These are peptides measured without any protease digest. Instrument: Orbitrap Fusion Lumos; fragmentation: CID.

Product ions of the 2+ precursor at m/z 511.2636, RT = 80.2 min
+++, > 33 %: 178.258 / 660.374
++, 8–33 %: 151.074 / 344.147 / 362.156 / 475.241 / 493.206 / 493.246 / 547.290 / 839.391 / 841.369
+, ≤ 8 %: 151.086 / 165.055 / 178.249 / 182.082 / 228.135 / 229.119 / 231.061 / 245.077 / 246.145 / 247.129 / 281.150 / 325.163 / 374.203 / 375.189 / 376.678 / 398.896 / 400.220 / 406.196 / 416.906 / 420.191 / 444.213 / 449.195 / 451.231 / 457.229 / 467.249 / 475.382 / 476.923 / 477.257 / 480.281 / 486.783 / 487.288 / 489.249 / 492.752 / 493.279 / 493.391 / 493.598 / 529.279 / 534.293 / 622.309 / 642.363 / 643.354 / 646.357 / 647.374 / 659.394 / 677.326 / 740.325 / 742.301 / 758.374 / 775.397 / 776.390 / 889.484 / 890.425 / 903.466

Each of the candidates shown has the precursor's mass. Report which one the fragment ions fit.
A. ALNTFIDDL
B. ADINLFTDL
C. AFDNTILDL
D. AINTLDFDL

Option A. Ion matches (b and y): 9 for A, 3 for B, 3 for C and 5 for D.

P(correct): 0.99
Fragment matches: 229.119 -> y2-H2O; 247.129 -> y2; 344.147 -> y3-H2O; 362.156 -> y3; 400.220 -> b4; 457.229 -> y4-H2O; 475.241 -> y4; 529.279 -> b5-H2O; 547.290 -> b5; 622.309 -> y5; 642.363 -> b6-H2O; 660.374 -> b6; 758.374 -> b7-NH3; 775.397 -> b7; 890.425 -> b8